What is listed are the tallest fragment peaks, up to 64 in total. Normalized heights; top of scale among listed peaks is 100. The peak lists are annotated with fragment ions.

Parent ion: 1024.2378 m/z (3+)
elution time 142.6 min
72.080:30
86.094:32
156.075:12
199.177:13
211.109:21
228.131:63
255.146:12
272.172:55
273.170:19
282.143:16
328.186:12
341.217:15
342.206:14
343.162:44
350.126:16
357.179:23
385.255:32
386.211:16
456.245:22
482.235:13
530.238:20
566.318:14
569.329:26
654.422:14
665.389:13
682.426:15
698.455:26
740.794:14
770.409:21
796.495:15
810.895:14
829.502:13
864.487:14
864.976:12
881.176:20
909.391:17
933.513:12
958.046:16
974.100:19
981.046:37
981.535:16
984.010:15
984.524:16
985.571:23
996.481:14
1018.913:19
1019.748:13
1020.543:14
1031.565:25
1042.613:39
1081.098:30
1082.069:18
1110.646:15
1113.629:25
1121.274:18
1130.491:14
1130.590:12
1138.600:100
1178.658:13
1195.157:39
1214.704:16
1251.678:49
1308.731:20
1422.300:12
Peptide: no confident match

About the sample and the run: This one is from Morus alba. Digestion enzyme: trypsin. Tandem mass spectra were obtained on 6550 iFunnel Q-TOF LC/MS by means of CID fragmentation.